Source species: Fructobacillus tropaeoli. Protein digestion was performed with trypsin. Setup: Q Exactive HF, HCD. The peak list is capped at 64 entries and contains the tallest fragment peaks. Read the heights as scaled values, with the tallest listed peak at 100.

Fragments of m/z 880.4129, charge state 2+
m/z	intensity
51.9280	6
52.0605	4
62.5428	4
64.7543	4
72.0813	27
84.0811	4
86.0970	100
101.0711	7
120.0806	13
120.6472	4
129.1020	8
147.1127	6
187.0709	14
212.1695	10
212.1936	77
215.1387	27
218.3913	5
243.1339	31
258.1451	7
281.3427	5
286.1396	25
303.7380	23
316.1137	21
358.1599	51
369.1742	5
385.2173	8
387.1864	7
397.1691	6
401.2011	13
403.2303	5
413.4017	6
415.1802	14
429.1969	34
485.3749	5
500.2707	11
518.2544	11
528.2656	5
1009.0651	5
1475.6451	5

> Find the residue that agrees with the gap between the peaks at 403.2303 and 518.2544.
A gap of 115.0241 fits aspartate (D), residue mass 115.0269.

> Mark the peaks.
imm L/I (86.10), b3 (358.16), b4 (429.20), b2 (243.13), a2 (215.14), imm V (72.08), DAV internal (286.14), EDA internal (316.11), DA internal (187.07), EDAV internal (415.18), imm F (120.08), a4 (401.20), a5 (500.27), y4 (518.25), y3-H2O (385.22), y1-H2O (129.10), y2-NH3 (258.15), imm Q (101.07), y1 (147.11), b5 (528.27), y3 (403.23), imm K-NH3 (84.08)

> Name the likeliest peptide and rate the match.
LEDAVFFYQEDQQK (confidence 99%)

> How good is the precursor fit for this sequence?
Taking 880.4123 as the calculated m/z, the error equals +0.7 ppm.

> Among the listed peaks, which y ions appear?
y1, y3 and y4.

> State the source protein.
Glycine--tRNA ligase beta subunit (glyS, A0ABM9MSU6), residues 324 to 337.